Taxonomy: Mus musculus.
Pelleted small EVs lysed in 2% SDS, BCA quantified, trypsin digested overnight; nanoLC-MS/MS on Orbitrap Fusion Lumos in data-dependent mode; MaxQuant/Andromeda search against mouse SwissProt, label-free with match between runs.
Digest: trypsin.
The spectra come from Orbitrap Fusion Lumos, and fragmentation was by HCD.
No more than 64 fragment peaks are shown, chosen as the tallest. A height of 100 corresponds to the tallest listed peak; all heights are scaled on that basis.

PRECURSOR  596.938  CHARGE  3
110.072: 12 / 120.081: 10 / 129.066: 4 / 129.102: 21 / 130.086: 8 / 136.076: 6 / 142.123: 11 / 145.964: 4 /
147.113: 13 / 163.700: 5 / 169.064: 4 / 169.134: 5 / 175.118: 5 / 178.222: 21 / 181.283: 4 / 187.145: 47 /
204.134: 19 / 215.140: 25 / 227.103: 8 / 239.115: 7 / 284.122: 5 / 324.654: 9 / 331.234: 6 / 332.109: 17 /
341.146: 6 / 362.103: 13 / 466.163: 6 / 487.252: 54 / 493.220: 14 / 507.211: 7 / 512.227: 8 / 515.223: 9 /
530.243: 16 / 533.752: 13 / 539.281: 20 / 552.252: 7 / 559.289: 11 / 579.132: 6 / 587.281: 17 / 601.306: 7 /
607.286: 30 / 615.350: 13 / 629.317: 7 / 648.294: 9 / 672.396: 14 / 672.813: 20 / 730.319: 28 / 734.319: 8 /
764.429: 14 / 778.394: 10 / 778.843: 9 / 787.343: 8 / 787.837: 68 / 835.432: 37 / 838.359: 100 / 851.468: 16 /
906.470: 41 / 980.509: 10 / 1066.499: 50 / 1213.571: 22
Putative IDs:
* ITDN[Deamidated]MFC[Carbamidomethyl]AGYKPGEGK | 99%
PTMs: deamidation on N4 and carbamidomethylation on C7
Theoretical neutral mass: 1787.7859 Da
Matched intensity: 66%
Bonds covered: 12 of 15
Protein match: Prothrombin (F2, P00735)
Location: 547-562
Species: Bos taurus
Neutral mass: 1787.792 Da
Peak identities: y1 147.113, y2 204.134, y5 487.252, y6 615.350, y8 835.432, y9 906.470, y10 1066.499, y10(2+) 533.752, y11 1213.571, y11(2+) 607.286, y12(2+) 672.813, y13(2+) 730.319, y14(2+) 787.837, y15(2+) 838.359, b2 215.140, y1-H2O 129.102, y1-NH3 130.086, a2 187.145, AG internal 129.066, TDN[Deamidated] internal 332.109, PGEG internal 341.146, DN[Deamidated]M internal 362.103, Imm-F 120.081, Imm-Y 136.076